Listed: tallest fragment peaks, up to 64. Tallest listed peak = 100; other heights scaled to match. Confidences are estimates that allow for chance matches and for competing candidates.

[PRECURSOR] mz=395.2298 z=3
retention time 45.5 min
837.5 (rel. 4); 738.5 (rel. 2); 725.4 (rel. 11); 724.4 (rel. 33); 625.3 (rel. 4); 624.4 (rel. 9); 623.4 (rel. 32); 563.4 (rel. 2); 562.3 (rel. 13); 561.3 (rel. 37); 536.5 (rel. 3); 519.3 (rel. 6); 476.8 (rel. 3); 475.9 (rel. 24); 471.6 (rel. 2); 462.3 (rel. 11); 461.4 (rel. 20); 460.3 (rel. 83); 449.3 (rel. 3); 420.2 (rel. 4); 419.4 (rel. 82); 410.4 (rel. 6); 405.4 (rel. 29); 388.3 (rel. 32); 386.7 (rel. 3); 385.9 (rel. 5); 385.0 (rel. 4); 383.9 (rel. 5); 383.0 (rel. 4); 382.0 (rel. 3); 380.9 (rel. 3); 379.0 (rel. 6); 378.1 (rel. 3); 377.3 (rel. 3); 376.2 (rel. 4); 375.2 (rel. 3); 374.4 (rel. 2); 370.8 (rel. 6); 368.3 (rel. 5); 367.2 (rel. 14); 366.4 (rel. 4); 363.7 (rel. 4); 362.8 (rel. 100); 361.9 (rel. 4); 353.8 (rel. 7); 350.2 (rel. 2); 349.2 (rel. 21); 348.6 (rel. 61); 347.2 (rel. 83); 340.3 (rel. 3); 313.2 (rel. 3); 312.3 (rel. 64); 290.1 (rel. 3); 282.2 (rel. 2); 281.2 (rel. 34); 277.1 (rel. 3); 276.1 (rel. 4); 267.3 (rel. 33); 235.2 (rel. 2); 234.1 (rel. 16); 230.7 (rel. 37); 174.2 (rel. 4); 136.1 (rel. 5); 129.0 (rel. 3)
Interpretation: FKGEVYILSK
Certainty: very strong
Modifications: none | Molecular formula: C57H90N12O15
Assignments:
136.1 → immonium Y
230.7 → y4++
234.1 → y2
276.1 → b2
281.2 → b5++
312.3 → y5++
347.2 → y3
361.9 → y6++
362.8 → b6++
419.4 → b7++
460.3 → y4
461.4 → y4 iso1
475.9 → b8++
561.3 → b5
562.3 → b5 iso1
623.4 → y5
624.4 → y5 iso1
724.4 → b6
725.4 → b6 iso1
837.5 → b7

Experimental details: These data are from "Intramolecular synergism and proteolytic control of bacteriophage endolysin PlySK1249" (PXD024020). The study covers Streptococcus agalactiae FSL S3-026 and Streptococcus dysgalactiae subsp. equisimilis SK1249. The sample was digested using trypsin. Expect fragment mass errors of up to 0.5 m/z.